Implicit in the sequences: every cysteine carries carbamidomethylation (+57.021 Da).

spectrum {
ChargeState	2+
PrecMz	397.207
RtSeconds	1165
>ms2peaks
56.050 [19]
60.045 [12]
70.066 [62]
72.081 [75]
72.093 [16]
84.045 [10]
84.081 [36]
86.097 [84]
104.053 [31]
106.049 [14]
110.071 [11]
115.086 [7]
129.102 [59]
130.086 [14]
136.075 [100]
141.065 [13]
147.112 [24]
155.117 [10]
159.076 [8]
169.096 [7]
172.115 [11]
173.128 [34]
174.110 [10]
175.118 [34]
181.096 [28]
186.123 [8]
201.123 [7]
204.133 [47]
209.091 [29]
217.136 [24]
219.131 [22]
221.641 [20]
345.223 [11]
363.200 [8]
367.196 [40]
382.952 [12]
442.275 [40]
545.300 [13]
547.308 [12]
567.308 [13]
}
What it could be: {"EPSIYGK": "98%"}
Theoretical neutral mass: 792.4018 Da
Intensity explained: 52%
Bonds covered: 4 of 6
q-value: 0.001
Source protein: 3-dehydroquinate dehydratase (aroQ, A0A0K2GD24)
Location: 19-25
Measured neutral mass: 792.399 Da
Order not shown by the fragments: E1-P2, S3-I4
Assigned peaks:
- 147.112: y(1)
- 204.133: y(2)
- 367.196: y(3)
- 567.308: y(5)
- 129.102: y(1)-18
- 130.086: y(1)-17
- 186.123: y(2)-18
- 209.091: b(2)-18
- 60.045: imm S
- 70.066: imm P
- 84.045: imm E-18
- 84.081: imm K-17
- 86.097: imm L/I
- 136.075: imm Y

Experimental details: Material from Nitrospira moscoviensis was analysed. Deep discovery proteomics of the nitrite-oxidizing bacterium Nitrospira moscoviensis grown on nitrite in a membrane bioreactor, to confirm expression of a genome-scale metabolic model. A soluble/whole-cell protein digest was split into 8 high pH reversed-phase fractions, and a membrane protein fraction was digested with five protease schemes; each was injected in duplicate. Conditions of this sample: run type: fraction series; strain: M-1; genome: NZ_CP011801.1; material: cells; medium: NOB mineral salts medium with nitrite; setting: membrane bioreactor, steady state; extract: soluble protein fraction, high pH reversed-phase fractionated; fraction: high pH fraction 8. Digestion of the proteins employed trypsin. Instrument of acquisition: Q Exactive.